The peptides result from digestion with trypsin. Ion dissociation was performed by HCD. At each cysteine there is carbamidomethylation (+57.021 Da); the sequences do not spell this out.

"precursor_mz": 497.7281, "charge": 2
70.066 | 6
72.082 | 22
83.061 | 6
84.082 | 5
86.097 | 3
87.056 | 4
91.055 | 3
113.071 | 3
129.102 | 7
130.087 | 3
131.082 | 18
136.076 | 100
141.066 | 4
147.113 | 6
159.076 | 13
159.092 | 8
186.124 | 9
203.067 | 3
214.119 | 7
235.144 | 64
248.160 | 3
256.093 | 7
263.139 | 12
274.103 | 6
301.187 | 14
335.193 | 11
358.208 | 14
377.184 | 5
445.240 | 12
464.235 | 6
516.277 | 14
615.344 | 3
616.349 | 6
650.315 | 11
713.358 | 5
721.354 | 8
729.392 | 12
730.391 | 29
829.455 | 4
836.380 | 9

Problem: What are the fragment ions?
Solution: y1 +K = 147.113, y2 +T = 248.160, y3 +S = 335.193, y4 +E = 464.235, y5 +W = 650.315, y6 +A = 721.354, y7 +D = 836.380, b2 +AS = 159.076, b3 +D = 274.103, y1-H2O = 129.102, y1-NH3 = 130.087, b2-H2O = 141.066, b3-H2O = 256.093, a2 = 131.082, Imm-K-NH3 = 84.082, Imm-W = 159.092

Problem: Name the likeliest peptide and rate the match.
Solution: {"ASDAWESTK": "95%"}
Likely interfering peptide: YVNVASGPGK (2+), giving b2 = 263.139, y3 = 301.187, y4 = 358.208, b3 = 377.184, y5 = 445.240, y6 = 516.277, y7 = 615.344, y8 = 729.392